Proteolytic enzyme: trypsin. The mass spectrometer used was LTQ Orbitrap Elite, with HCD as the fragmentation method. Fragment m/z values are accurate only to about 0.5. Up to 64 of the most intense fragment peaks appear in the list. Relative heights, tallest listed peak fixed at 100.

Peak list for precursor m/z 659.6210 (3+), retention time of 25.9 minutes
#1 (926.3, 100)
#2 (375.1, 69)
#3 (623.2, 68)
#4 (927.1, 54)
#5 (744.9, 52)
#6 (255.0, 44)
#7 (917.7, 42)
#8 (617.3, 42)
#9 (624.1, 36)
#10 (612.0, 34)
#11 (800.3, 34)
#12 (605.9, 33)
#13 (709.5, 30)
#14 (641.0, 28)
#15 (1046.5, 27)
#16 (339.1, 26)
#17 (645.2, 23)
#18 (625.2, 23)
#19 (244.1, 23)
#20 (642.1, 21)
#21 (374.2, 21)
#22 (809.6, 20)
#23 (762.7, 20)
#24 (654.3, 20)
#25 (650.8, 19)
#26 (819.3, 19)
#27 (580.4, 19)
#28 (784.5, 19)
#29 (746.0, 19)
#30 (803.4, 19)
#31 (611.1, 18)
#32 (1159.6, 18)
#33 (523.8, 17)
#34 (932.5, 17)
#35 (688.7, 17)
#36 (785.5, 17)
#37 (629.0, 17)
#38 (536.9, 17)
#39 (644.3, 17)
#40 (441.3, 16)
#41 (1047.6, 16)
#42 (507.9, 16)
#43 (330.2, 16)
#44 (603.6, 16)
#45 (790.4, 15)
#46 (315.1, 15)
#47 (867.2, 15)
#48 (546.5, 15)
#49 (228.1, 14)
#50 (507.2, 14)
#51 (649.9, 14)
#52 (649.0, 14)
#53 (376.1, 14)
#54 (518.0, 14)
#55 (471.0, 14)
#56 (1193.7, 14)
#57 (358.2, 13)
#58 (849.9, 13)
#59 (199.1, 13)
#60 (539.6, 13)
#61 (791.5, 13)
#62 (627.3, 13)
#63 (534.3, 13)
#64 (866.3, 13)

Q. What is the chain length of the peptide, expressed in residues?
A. 18 residues.

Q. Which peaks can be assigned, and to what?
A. 617.3 y5, 803.4 y7 +SV, 932.5 y8 +E, 1046.5 y9 +N, 1159.6 y10 +I, 580.4 y10^2, 645.2 y11^2 +E, 709.5 y12^2 +E, 744.9 y13^2 +A, 866.3 y15^2 +DQ, 612.0 y16^3 +T, 244.1 y2-18, 228.1 b3-18, 1047.6 y9 M+1

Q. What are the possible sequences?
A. GSTDQAEEINESVSHMDK (confidence 0.99)

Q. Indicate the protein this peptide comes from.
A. Methyl-accepting chemotaxis sensory transducer (Ccel_3226, B8I0W0, Ruminiclostridium cellulolyticum), residues 466 to 483.